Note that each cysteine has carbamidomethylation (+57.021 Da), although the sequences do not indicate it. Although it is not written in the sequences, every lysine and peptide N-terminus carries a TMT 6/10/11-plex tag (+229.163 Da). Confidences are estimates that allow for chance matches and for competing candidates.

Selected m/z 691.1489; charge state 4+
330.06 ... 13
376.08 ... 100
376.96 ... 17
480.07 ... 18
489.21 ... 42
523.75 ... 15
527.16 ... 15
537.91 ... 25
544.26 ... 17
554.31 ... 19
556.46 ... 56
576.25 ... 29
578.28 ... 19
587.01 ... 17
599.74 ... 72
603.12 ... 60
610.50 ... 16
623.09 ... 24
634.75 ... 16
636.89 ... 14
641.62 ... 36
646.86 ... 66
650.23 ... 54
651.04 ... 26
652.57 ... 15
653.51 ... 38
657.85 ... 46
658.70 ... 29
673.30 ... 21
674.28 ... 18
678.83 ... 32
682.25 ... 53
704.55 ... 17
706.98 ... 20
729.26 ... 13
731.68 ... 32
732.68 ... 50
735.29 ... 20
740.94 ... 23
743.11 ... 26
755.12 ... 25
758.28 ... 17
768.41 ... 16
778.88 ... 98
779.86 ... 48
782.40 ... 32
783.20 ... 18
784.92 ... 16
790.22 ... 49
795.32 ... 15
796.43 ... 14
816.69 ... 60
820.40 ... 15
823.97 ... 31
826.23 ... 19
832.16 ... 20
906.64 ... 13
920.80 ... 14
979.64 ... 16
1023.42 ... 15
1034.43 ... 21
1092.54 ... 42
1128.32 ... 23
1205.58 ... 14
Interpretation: LIASS[Phospho]PTLISGITSPPLLDSIK - 75%; LIAS[Phospho]SPTLISGITSPPLLDSIK - 15%
Localization is not certain.
Protein's organism: Homo sapiens
Precursor neutral mass: 2760.566 Da
Peak identities under the best match: 376.08: y1+ | 778.88: y13++ | 599.74: y9++ | 556.46: y8++ | 650.23: y10++ | 1092.54: b8+ | 489.21: y2+ | 782.40: b13++ | 731.68: b12++ | 576.25: y3+ | 673.30: y4-H2O+ | 735.29: y12++ | 706.98: y11++ | 376.96: y1+ iso1 | 979.64: b17++ | 527.16: b3+ | 1205.58: b9+

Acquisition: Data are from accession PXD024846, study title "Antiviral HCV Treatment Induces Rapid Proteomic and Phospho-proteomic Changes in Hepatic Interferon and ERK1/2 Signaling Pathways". Source organism: Homo sapiens. Sample details: material: liver biopsy; clinical group: chronic hepatitis C virus infection; treatment: before and after direct-acting antiviral therapy mixed in TMT plex. Source instrument: Orbitrap Fusion. The fragment scans are low resolution (about ±0.5 m/z).